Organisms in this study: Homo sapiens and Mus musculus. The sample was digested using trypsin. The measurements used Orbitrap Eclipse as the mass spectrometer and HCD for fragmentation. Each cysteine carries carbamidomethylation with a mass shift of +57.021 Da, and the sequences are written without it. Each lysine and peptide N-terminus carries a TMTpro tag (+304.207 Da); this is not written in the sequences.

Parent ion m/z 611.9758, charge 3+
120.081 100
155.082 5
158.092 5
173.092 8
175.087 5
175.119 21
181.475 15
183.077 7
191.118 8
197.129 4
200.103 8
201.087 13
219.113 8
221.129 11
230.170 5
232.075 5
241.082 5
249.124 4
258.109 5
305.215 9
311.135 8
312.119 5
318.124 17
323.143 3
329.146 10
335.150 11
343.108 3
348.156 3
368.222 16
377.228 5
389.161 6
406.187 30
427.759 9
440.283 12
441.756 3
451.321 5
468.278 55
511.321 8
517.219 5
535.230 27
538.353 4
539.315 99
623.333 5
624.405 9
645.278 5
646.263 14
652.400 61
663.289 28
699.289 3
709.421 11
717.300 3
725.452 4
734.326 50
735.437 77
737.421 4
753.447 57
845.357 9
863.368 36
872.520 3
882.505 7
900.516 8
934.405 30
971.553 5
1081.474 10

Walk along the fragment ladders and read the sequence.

Converting the precursor at m/z 611.9758 (3+) to neutral mass gives 1832.906 Da.

y series (read from the C-terminus; start 19.018, water plus a proton):
y1 175.119: +156.101 = R
y2 335.150: +160.031 = C(+57.02)
y3 406.187: +71.037 = A
y4 535.230: +129.043 = E
y5 663.289: +128.059 = Q
y6 734.326: +71.037 = A
y7 863.368: +129.042 = E
y8 934.405: +71.037 = A
y9 1081.474: +147.069 = F
The gap from the last y ion to the whole peptide (MH+) is 752.44, which corresponds to a gap, not read here

Stepping through the b ions from the N-terminus, beginning from a proton (1.007):
b1 468.278: +467.271 = Y with the terminal +304.21
b2 539.315: +71.037 = A
b3 652.400: +113.085 = L/I
b4 753.447: +101.047 = T
b5 900.516: +147.069 = F
b6 971.553: +71.037 = A

Sequence matched: YALTFAEAQEACR (theoretical mass 1832.905 Da). The mass differences alone cannot distinguish L from I.

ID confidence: high
Peaks accounted for: 120.08 F immonium, 539.32 b_2, 735.44 b_4-H2O, 652.40 b_3, 753.45 b_4, 468.28 b_1, 734.33 y_6, 863.37 y_7, 406.19 y_3, 934.41 y_8, 663.29 y_5, 535.23 y_4, 175.12 y_1, 318.12 y_2-NH3, 646.26 y_5-NH3, 201.09 int(AE), 440.28 a_1, 335.15 y_2, 221.13 int(TF-CO), 329.15 int(EAQ), 1081.47 y_9, 624.41 a_3, 305.22 intact tag, 845.36 y_7-H2O, 900.52 b_5, 191.12 int(FA-CO), 173.09 int(AE-CO), 219.11 int(FA), 511.32 a_2, 200.10 int(AQ), 311.14 int(EAQ-H2O), 183.08 int(AE-H2O), 882.51 b_5-H2O, 389.16 y_3-NH3, 158.09 y_1-NH3, 971.55 b_6, 258.11 int(QE), 517.22 y_4-H2O, 232.08 int(AC), 645.28 y_5-H2O, 725.45 a_4, 249.12 int(TF), 717.30 y_6-NH3, 872.52 a_5, 323.14 y_5-H2O²⁺, 348.16 int(FAE)